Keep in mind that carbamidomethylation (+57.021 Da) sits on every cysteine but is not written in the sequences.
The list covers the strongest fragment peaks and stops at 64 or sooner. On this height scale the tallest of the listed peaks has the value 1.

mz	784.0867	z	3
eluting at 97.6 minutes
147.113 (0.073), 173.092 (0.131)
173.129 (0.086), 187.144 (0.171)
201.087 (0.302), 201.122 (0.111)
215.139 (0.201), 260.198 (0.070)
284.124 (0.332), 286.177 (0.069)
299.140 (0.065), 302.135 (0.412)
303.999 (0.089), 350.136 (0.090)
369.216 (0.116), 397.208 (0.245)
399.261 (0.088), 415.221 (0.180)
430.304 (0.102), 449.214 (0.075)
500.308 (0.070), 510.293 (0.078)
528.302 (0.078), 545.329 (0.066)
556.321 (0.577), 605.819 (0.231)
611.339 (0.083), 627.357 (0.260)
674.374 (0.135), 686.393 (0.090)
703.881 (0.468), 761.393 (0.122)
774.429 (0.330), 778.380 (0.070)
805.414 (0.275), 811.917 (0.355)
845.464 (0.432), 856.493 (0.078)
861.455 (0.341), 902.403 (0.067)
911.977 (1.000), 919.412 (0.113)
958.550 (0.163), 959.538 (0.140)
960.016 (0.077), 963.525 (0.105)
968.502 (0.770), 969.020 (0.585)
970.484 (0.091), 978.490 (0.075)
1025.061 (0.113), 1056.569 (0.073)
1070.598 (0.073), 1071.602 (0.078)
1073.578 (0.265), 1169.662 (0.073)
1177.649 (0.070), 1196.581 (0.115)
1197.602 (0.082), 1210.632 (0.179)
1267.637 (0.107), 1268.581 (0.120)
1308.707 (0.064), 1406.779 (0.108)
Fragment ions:
556.321,y5
627.357,y6 +A
774.429,y7 +F
845.464,y8 +A
958.550,y9 +I
1073.578,y10 +D
1210.632,y11 +H
605.819,y11^2
703.881,y13^2 +PV
761.393,y14^2 +D
811.917,y15^2 +T
861.455,y16^2 +V
911.977,y17^2 +T
1025.061,y19^2 +LL
201.087,b2 +AE
302.135,b3 +T
415.221,b4 +L
528.302,b5 +L
960.016,y18-NH3^2
284.124,b3-H2O
397.208,b4-H2O
510.293,b5-H2O
611.339,b6-H2O
173.092,a2
500.308,a5
173.129,int(TV-CO)
201.122,int(TV)
449.214,int(DPVH)
Assignment: AETLLTVTDPVHDIAFAPNLGR (high)
Chemical formula: C105H168N28O33; Backbone bonds with an ion: 15 of 21; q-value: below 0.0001; Taxon: Bos taurus; Measured neutral mass: 2349.238 Da; Residues the ladder does not order: A1-E2, P10-V11, P18-R22
Likely interfering peptide: TIAIIAEGIPEALTR, 2+, precursor 784.46. Ions: b2 215.139, b3 286.177, b4 399.261, y8 856.493, y10 1056.569

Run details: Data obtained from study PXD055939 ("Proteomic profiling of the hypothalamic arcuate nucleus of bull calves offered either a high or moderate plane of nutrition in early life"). Sample source (organism): Bos taurus. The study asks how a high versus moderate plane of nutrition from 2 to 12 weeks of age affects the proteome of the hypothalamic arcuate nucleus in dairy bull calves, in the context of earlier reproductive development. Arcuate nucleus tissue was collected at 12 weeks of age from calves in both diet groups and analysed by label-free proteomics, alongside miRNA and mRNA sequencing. Experimental condition: material: hypothalamic arcuate nucleus. enzyme=trypsin. Measured on Q Exactive HF (HCD).